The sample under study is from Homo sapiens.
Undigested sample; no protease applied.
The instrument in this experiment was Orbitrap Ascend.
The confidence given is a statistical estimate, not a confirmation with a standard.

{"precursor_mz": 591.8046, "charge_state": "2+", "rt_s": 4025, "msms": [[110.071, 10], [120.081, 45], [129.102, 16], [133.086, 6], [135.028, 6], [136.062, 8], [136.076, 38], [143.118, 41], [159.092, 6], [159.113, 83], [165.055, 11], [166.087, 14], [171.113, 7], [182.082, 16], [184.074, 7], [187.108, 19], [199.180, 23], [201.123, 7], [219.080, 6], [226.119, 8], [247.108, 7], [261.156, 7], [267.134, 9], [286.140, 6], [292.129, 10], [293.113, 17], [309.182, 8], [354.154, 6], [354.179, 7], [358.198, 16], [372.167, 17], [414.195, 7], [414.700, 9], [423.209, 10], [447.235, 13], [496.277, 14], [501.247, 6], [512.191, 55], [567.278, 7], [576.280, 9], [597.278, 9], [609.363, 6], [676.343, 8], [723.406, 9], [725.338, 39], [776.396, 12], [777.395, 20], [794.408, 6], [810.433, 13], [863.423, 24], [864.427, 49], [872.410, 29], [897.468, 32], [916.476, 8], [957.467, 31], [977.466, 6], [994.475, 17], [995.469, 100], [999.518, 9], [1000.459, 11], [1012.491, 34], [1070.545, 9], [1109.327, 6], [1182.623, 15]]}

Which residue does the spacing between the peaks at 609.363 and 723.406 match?
A difference of 114.043 is observed; it matches asparagine (N), residue mass 114.043.

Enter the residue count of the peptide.
Its length is 11 residues.

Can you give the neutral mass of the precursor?
Neutral mass = 2 × (m/z − 1.00728) = 1181.595 Da.

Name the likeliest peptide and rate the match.
GLDSSNLKTTF, 0.99

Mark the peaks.
Imm-F 120.08 | a2 143.12 | y1 166.09 | b2 171.11 | y2 267.13 | b3 286.14 | y4 496.28 | y5 609.36 | y6 723.41 | y7 810.43 | y8 897.47 | b9 916.48 | y9-NH3 995.47 | b10-H2O 999.52 | y9 1012.49
Likely co-fragmented peptide: SVMSTVEWNK (2+, m/z 590.79): b2 187.11 | y2 261.16 | y3 447.24 | y4 576.28 | y6 776.40 | y7 863.42